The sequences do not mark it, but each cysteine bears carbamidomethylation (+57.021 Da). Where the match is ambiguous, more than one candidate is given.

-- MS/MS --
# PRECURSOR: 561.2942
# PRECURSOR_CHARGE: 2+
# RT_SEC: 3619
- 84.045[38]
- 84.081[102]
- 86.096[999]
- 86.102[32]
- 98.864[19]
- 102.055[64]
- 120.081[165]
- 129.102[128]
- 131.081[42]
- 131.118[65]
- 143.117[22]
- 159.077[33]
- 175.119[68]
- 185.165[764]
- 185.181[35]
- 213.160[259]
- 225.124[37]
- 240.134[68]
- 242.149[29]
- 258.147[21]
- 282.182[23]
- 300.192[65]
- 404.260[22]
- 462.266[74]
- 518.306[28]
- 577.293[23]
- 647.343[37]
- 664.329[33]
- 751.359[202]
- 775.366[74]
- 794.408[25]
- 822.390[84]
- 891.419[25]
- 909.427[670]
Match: LVSASSDSTVR (prob. 0.99)
PTMs: none; Formula: C45H80N14O19; Monoisotopic mass: 1120.5724 Da; Share of listed intensity explained: 79%; Protein: Striatin N-terminal domain-containing protein (cash-1, A0A486WY88); Protein positions: 484-494; Organism: Caenorhabditis elegans
Assignments: 86.10: imm. L/I, 185.17: a2, 909.43: y9, 213.16: b2, 751.36: y7, 822.39: y8, 462.27: y4, 240.13: int(VSA-H2O), 175.12: y1, 300.19: b3, 131.08: int(SA-CO), 159.08: int(SA), 664.33: y6, 891.42: y9-H2O, 282.18: b3-H2O, 577.29: y5, 258.15: int(VSA)

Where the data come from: The sample was prepared from Caenorhabditis elegans. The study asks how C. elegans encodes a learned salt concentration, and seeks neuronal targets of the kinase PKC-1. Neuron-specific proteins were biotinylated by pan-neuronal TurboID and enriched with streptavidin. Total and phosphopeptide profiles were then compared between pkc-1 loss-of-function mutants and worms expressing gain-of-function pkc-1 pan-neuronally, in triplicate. Sample conditions: material: whole animals, neuronal proteins labelled by TurboID; genotype: pan-neuronal pkc-1(A160E) gain of function; pan-neuronal TurboID; time: young adult; extract: streptavidin-enriched proteins, total peptides. The proteins were cleaved with trypsin. Spectra from Q Exactive HF, fragmentation method HCD.